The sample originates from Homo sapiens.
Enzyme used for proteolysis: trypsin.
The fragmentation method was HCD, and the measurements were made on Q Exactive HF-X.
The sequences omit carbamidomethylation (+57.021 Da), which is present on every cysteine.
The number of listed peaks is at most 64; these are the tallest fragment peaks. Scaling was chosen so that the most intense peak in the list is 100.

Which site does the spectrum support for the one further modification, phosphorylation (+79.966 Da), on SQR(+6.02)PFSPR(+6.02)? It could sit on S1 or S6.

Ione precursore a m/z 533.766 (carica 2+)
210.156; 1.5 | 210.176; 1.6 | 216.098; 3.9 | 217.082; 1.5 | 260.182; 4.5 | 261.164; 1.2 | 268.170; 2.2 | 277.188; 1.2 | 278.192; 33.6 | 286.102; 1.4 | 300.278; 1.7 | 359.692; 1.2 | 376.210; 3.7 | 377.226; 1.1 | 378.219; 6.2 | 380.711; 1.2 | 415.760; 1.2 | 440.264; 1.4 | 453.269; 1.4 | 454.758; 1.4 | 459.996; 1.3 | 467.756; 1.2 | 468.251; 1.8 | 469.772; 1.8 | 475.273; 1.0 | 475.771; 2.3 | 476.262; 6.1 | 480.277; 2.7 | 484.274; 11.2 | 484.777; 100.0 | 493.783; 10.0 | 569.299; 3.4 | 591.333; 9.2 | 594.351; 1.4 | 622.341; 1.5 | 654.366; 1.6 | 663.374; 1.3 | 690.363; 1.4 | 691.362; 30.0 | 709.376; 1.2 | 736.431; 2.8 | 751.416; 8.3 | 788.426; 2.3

The modification lies on S6, hence SQR(+6.02)PFS(+79.97)PR(+6.02). S6, not S1, is consistent with b2 at 216.098, b3 at 378.219 and b5 at 622.341.

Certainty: 0.99
Peaks accounted for:
  216.098 b2
  260.182 y2-18
  261.164 y2-17
  278.192 y2
  378.219 b3
  475.273 b4
  484.777 precursor-98^2
  591.333 y5-98
  594.351 a5
  622.341 b5
  691.362 b6-98